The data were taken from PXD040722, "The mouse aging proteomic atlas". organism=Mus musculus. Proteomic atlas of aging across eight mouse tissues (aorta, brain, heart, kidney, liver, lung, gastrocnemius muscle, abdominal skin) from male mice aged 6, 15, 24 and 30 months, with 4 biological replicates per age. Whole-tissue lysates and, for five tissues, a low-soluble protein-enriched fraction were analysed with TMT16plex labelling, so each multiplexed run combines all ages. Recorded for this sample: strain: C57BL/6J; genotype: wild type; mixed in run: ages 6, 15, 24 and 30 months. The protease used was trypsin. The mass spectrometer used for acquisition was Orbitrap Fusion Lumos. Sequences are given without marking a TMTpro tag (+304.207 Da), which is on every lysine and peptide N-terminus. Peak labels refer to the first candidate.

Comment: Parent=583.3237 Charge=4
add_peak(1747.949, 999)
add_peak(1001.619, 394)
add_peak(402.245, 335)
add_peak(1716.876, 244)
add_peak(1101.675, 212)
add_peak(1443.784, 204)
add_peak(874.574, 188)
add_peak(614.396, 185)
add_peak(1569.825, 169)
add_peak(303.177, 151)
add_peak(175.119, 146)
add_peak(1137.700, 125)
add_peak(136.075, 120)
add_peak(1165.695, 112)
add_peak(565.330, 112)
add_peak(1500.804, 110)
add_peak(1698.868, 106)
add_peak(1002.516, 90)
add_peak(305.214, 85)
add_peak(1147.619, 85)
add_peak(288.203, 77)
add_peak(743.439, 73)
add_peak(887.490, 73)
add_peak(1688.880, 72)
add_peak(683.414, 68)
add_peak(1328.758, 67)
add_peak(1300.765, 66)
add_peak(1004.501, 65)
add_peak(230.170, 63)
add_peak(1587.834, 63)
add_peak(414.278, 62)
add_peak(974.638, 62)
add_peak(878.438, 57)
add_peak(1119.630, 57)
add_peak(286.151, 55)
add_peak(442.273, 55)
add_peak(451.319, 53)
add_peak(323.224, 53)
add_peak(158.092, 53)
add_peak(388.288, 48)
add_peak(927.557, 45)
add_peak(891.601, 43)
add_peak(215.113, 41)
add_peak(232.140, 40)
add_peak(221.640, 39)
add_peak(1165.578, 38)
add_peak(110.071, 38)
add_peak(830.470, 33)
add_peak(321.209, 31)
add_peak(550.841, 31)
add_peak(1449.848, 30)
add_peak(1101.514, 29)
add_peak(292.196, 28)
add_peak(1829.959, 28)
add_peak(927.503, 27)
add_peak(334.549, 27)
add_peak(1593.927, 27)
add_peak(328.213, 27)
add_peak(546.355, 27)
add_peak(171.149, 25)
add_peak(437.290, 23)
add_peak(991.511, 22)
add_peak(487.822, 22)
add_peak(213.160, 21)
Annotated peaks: y1 at 175.12; y2 at 232.14; y3 at 303.18; y4 at 402.25; y6 at 614.40; y7 at 743.44; y8 at 830.47; y9 at 887.49; y10 at 1002.52; y11 at 1165.58; b1 at 442.27; b1^2 at 221.64; b2 at 874.57; b2^3 at 292.20; b4 at 1165.70; b5 at 1328.76; b6 at 1443.78; b7 at 1500.80; b8 at 1587.83; b9 at 1716.88; b10 at 1829.96; y1-17 at 158.09; y2-17 at 215.11; y3-17 at 286.15; b8-18 at 1569.83; b9-18 at 1698.87; a1 at 414.28; a3 at 974.64; a4 at 1137.70; a5 at 1300.77; a9 at 1688.88; int(IV) at 213.16; imm(H) at 110.07; imm(Y) at 136.08; tag ion at 305.21
Candidate sequences:
#1 HKQYYDGSEIVVAGR (99%)
Modifications: only the fixed ones; Elemental formula: C92[13C]14H166N24[15N]4O30; Share of listed intensity explained: 55%; From protein: Inter-alpha-trypsin inhibitor heavy chain H1 (Itih1, Q61702); Protein positions: 497-511; Protein's organism: Mus musculus; Measured neutral mass: 2329.266 Da